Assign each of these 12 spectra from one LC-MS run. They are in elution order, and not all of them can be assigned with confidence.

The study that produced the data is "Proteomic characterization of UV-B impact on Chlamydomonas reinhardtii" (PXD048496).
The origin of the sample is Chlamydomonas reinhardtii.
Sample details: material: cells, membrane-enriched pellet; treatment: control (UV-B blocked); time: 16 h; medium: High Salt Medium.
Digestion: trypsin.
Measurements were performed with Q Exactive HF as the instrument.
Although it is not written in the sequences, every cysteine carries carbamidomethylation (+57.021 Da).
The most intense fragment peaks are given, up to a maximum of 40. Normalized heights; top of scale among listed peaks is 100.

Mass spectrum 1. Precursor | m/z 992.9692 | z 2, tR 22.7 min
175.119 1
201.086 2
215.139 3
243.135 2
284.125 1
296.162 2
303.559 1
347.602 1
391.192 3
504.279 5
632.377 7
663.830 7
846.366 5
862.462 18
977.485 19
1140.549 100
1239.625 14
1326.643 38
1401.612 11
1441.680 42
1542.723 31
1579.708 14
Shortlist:
1. ELAETDSVYDTEKLSER (near certain, 99%)
Modified residues: none
Chemical formula: C83H133N21O35
Calculated monoisotopic mass: 1983.9273 Da
Bonds covered: 12 of 16
Peaks accounted for:
| m/z | ion |
|---|---|
| 175.119 | y(1) |
| 201.086 | int AE |
| 215.139 | a(2) |
| 243.135 | b(2) |
| 296.162 | b(3)-H2O |
| 391.192 | y(3) |
| 504.279 | y(4) |
| 632.377 | y(5) |
| 663.830 | y(11)^2+ |
| 862.462 | y(7) |
| 977.485 | y(8) |
| 1140.549 | y(9) |
| 1239.625 | y(10) |
| 1326.643 | y(11) |
| 1441.680 | y(12) |
| 1542.723 | y(13) |

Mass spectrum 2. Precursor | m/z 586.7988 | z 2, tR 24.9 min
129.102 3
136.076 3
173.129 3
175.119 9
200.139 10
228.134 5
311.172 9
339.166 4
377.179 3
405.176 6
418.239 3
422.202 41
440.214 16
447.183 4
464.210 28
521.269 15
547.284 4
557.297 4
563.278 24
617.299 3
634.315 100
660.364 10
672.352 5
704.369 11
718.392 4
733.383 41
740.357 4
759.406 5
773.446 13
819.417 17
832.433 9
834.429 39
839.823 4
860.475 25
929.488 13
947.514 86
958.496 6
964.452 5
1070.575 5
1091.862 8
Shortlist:
1. [Gln->pyro-Glu]-QNITVAVSSDR (near certain, 99%)
Modified residues: cyclisation to pyroglutamate on the N-terminus
Chemical formula: C48H81N15O19
Calculated monoisotopic mass: 1171.5833 Da
Bonds covered: 8 of 10
From protein: F-ATPase gamma subunit (CHLRE_15g635850v5, A0A2K3CWG2)
Peaks accounted for:
| m/z | ion |
|---|---|
| 175.119 | y(1) |
| 200.139 | int NI-CO |
| 228.134 | int NI |
| 311.172 | a(3) |
| 339.166 | b(3) |
| 377.179 | y(3) |
| 422.202 | b(4)-H2O |
| 440.214 | b(4) |
| 447.183 | y(4)-NH3 |
| 464.210 | y(4) |
| 521.269 | b(5)-H2O |
| 563.278 | y(5) |
| 634.315 | y(6) |
| 733.383 | y(7) |
| 834.429 | y(8) |
| 947.514 | y(9) |

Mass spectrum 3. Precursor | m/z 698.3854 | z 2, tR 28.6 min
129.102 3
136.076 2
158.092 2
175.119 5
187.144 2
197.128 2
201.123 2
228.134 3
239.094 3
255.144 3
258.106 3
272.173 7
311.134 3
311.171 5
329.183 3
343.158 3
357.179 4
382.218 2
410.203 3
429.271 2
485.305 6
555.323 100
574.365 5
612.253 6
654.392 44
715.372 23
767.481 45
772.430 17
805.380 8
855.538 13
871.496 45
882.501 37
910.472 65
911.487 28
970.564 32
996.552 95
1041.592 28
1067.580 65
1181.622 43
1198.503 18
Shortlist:
1. ITNANDIVPSVPR (near certain, 99%)
Modified residues: none
Chemical formula: C60H102N18O20
Calculated monoisotopic mass: 1394.7518 Da
Bonds covered: 9 of 12
From protein: Fungal lipase-type domain-containing protein (CHLRE_01g002400v5, A0A2K3E4U8)
Peaks accounted for:
| m/z | ion |
|---|---|
| 158.092 | y(1)-NH3 |
| 175.119 | y(1) |
| 187.144 | a(2) |
| 197.128 | b(2)-H2O |
| 255.144 | y(2)-NH3 |
| 272.173 | y(2) |
| 311.171 | b(3)-H2O |
| 329.183 | b(3) |
| 343.158 | int NDI |
| 555.323 | y(5) |
| 612.253 | b(6)-NH3 |
| 654.392 | y(6) |
| 767.481 | y(7) |
| 882.501 | y(8) |
| 996.552 | y(9) |
| 1067.580 | y(10) |
| 1181.622 | y(11) |

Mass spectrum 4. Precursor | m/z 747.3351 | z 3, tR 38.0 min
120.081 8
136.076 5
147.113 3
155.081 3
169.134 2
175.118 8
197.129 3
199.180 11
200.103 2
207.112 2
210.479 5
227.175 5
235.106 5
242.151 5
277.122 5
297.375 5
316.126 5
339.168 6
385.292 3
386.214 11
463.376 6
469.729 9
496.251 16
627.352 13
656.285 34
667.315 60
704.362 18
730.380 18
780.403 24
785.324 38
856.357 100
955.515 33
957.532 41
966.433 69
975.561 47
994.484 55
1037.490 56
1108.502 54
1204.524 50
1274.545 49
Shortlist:
1. ILDSDEHGVAAFEAECSAYR (very likely, 90%)
Modified residues: only the fixed ones
Chemical formula: C95H142N26O35S
Calculated monoisotopic mass: 2238.9852 Da
Bonds covered: 8 of 19
Peaks accounted for:
| m/z | ion |
|---|---|
| 120.081 | immonium F |
| 136.076 | immonium Y |
| 175.118 | y(1) |
| 199.180 | a(2) |
| 227.175 | b(2) |
| 242.151 | int VAA |
| 496.251 | y(4) |
| 656.285 | y(5) |
| 785.324 | y(6) |
| 856.357 | y(7) |
| 1037.490 | b(10) |
| 1274.545 | y(11) |

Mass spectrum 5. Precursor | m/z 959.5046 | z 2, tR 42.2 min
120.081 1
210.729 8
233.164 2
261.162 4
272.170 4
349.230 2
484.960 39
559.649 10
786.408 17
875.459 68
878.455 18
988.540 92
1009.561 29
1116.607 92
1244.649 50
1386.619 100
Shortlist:
1. FLSPTGAQQLSTGSLSAPR (very likely, 90%)
Modified residues: none
Chemical formula: C83H136N24O28
Calculated monoisotopic mass: 1916.9956 Da
Bonds covered: 6 of 18
From protein: ubiquitinyl hydrolase 1 (CHLRE_07g336200v5, A0A2K3DKA3)
Peaks accounted for:
| m/z | ion |
|---|---|
| 120.081 | immonium F |
| 233.164 | a(2) |
| 261.162 | b(2) |
| 272.170 | y(2) |
| 875.459 | y(9) |
| 988.540 | y(10) |
| 1116.607 | y(11) |
| 1244.649 | y(12) |

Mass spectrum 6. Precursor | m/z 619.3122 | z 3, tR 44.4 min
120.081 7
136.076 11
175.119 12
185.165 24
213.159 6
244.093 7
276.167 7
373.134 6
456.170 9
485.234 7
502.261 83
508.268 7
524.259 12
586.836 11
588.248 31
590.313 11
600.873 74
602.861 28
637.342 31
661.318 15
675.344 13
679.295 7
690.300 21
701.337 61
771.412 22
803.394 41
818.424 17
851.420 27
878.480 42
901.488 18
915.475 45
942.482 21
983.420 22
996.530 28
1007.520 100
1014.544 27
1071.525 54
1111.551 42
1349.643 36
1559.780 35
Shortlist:
1. LVDQETVEGAILHM[Oxidation]ER (very likely, 90%)
Modified residues: oxidation on M14
Chemical formula: C78H130N22O28S
Calculated monoisotopic mass: 1854.9146 Da
Bonds covered: 5 of 15
From protein: Plastid lipid-associated protein/fibrillin conserved domain-containing protein (CHLRE_12g534250v5, A8IVP7)
Peaks accounted for:
| m/z | ion |
|---|---|
| 175.119 | y(1) |
| 185.165 | a(2) |
| 213.159 | b(2) |
| 524.259 | y(4)-CH4SO |
| 637.342 | y(5)-CH4SO |
| 701.337 | y(5) |
| 878.480 | y(8)-CH4SO |
| 942.482 | y(8) |
| 1007.520 | y(9)-CH4SO |
| 1071.525 | y(9) |

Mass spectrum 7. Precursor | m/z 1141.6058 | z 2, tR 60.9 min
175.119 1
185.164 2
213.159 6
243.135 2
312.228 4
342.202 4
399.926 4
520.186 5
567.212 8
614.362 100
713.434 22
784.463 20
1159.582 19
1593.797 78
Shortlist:
1. VLVLEAGPTGDAM[Oxidation]EVAVPAGITR (very likely, 90%)
Modified residues: oxidation on M13
Chemical formula: C99H168N26O33S
Calculated monoisotopic mass: 2281.1988 Da
Bonds covered: 6 of 22
From protein: Fatty acid photodecarboxylase, chloroplastic (FAP, A8JHB7)
Peaks accounted for:
| m/z | ion |
|---|---|
| 175.119 | y(1) |
| 185.164 | a(2) |
| 213.159 | b(2) |
| 243.135 | int LE |
| 312.228 | b(3) |
| 342.202 | int VLE |
| 614.362 | y(6) |
| 713.434 | y(7) |
| 784.463 | y(8) |

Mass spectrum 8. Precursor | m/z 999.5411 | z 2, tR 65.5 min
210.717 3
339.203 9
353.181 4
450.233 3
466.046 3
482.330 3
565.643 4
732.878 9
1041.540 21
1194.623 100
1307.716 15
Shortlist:
1. [Gln->pyro-Glu]-QLQPLQLPAGETATAALHR (toss-up, 60%)
Peaks accounted for:
| m/z | ion |
|---|---|
| 339.203 | int LQP |
| 353.181 | b(3) |
| 450.233 | b(4) |
| 1194.623 | y(12) |
| 1307.716 | y(13) |

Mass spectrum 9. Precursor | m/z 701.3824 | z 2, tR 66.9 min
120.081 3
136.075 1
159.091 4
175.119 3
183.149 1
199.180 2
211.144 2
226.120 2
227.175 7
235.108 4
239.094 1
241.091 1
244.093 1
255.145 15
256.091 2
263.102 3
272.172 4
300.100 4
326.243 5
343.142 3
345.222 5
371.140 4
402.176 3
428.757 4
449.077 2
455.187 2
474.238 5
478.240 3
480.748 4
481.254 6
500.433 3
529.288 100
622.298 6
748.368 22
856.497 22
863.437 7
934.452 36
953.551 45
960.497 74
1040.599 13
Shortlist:
1. DFVSPPQMIVIR (very likely, 90%)
Modified residues: none
Chemical formula: C64H104N16O17S
Calculated monoisotopic mass: 1400.7486 Da
Bonds covered: 5 of 11
From protein: Elongation factor Tu, chloroplastic (CHLRE_02g098450v5, A8I232)
Peaks accounted for:
| m/z | ion |
|---|---|
| 120.081 | immonium F |
| 175.119 | y(1) |
| 235.108 | a(2) |
| 263.102 | b(2) |
| 326.243 | int IVI |
| 428.757 | y(7)^2+ |
| 856.497 | y(7) |
| 953.551 | y(8) |
| 1040.599 | y(9) |

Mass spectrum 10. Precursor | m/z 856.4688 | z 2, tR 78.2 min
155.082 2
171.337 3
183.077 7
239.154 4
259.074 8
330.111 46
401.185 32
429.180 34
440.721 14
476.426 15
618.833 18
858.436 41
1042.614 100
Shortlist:
1. [Gln->pyro-Glu]-QM[Oxidation]AVIQPLLLTETQK (very likely, 90%)
Modified residues: cyclisation to pyroglutamate on the N-terminus and oxidation on M2
Chemical formula: C76H130N18O24S
Calculated monoisotopic mass: 1710.9226 Da
Bonds covered: 4 of 14
From protein: Uncharacterized protein (CHLRE_06g278211v5, A8J8Z0)
Peaks accounted for:
| m/z | ion |
|---|---|
| 259.074 | b(2) |
| 330.111 | b(3) |
| 401.185 | a(4) |
| 429.180 | b(4) |
| 1042.614 | y(9) |

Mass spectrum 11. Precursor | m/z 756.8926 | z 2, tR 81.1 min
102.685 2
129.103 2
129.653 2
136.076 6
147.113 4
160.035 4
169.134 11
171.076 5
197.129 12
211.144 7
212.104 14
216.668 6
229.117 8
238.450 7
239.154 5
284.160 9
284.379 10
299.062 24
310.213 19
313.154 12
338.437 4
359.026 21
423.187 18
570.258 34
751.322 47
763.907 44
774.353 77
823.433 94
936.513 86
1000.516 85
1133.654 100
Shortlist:
1. GATSPVLLGFFM[Oxidation]EK (very likely, 90%)
Modified residues: oxidation on M12
Chemical formula: C70H109N15O20S
Calculated monoisotopic mass: 1511.7694 Da
Bonds covered: 5 of 13
From protein: Protein disulfide-isomerase (PDI, O48949)
Peaks accounted for:
| m/z | ion |
|---|---|
| 129.103 | y(1)-H2O |
| 147.113 | y(1) |
| 212.104 | b(3)-H2O |
| 284.160 | int SPV |
| 310.213 | int PVL |
| 423.187 | y(3) |
| 570.258 | y(4) |
| 774.353 | y(6) |
| 823.433 | y(7)-CH4SO |
| 936.513 | y(8)-CH4SO |
| 1000.516 | y(8) |

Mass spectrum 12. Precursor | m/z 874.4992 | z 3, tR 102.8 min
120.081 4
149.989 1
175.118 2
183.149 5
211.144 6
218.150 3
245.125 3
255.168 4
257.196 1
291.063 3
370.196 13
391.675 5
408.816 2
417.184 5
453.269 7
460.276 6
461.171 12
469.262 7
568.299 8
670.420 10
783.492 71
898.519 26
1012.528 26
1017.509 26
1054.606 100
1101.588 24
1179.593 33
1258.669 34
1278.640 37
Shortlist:
1. IIKDVAENEVFPLVGVDPLIEIAK (very likely, 90%)
Modified residues: none
Chemical formula: C122H201N27O36
Calculated monoisotopic mass: 2620.4728 Da
Bonds covered: 7 of 23
From protein: Citrate synthase (CHLRE_03g149100v5, A0A2K3DVJ7)
Peaks accounted for:
| m/z | ion |
|---|---|
| 120.081 | immonium F |
| 183.149 | int PL-CO |
| 211.144 | int PL |
| 218.150 | y(2) |
| 245.125 | int FP |
| 453.269 | b(4)-NH3 |
| 460.276 | y(4) |
| 783.492 | y(7) |
| 898.519 | y(8) |
| 1012.528 | b(9) |
| 1054.606 | y(10) |
| 1258.669 | b(11) |